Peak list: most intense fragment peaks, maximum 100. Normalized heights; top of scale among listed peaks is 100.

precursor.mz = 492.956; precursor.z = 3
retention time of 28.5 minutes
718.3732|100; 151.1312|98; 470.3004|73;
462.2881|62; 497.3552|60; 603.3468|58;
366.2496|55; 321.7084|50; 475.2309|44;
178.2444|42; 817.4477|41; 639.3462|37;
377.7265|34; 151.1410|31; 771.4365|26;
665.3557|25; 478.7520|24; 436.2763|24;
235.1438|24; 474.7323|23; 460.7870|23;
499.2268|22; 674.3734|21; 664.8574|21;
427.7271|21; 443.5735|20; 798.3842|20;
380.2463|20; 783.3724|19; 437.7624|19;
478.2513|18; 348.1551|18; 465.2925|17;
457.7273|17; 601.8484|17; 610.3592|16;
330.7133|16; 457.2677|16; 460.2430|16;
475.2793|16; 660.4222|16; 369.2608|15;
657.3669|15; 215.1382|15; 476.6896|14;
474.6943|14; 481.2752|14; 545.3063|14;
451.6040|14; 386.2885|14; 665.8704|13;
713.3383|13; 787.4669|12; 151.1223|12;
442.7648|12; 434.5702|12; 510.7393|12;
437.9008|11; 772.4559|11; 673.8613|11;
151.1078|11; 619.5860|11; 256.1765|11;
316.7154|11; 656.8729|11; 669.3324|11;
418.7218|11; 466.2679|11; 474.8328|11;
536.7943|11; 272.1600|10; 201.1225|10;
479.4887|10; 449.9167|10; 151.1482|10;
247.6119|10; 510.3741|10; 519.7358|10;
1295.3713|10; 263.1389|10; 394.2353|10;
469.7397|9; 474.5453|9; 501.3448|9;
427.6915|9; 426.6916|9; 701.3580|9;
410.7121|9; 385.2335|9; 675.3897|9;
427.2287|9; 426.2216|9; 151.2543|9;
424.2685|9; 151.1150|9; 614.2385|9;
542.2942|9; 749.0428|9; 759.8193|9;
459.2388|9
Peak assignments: y6 (718.3732) | b4 (497.3552) | y5 (603.3468) | b5-H2O^2+ (321.7084) | y7 (817.4477) | b6^2+ (380.2463) | b7^2+ (437.7624) | b10^2+ (601.8484) | b5^2+ (330.7133) | b5 (660.4222) | b3 (369.2608) | b11-NH3^2+ (657.3669) | b9^2+ (545.3063) | b2 (256.1765) | b11-H2O^2+ (656.8729) | b9-NH3^2+ (536.7943)
Proposed sequence: RVLKYVDTNLQK - very strong
PTMs: none
Formula: C66H113N19O19
Monoisotopic mass: 1475.8460 Da
Explained intensity: 24%
Bonds covered: 8 of 11
Neutral mass: 1475.846 Da
Residues the ladder does not order: R1-V2, T8-N9, Q11-K12

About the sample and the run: The origin of the sample is Homo sapiens. Peptides analyzed as is, no protease digest. For these spectra the fragmentation method was CID.